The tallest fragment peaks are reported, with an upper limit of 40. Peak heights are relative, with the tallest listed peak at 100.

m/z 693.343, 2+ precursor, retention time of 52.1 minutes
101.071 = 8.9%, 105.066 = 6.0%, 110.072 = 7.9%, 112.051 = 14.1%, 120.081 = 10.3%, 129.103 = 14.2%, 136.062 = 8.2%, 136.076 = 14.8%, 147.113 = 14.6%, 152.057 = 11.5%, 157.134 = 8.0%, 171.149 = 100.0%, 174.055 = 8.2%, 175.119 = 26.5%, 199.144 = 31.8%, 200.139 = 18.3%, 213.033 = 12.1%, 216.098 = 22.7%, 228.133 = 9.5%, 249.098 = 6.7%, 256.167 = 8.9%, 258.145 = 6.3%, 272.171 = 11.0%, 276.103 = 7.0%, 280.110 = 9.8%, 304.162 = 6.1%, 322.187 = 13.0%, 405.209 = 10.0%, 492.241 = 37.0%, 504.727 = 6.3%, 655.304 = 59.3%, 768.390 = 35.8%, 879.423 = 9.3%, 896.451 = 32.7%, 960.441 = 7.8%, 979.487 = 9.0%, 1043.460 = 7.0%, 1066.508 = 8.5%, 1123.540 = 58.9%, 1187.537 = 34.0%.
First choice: VVGSM(ox)QLYSTER, 99%
Modifications: oxidation on M5
Formula: C58H96N16O21S
Matched intensity: 67%
Bond coverage: 9 of 11
Protein match: Probable clathrin heavy chain 1 (chc-1, P34574)
Protein positions: 175-186
Measured neutral mass: 1384.671 Da
Interpreted peaks: imm Q (101.071) | imm Y (136.076) | a2 (171.149) | y1 (175.119) | b2 (199.144) | b3 (256.167) | M(ox)Q internal (276.103) | y2 (304.162) | y3 (405.209) | y4 (492.241) | y5 (655.304) | y6 (768.390) | y7-NH3 (879.423) | y7 (896.451) | y8-CH4SO (979.487) | y10-CH4SO (1123.540) | y10 (1187.537)

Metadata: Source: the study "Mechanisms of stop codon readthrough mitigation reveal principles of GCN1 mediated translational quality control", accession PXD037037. The study covers Caenorhabditis elegans and Homo sapiens. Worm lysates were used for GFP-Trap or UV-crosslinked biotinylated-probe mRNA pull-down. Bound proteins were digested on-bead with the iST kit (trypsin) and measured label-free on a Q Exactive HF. Digestion was done with trypsin. Tandem mass spectra were obtained on Q Exactive HF by means of HCD fragmentation.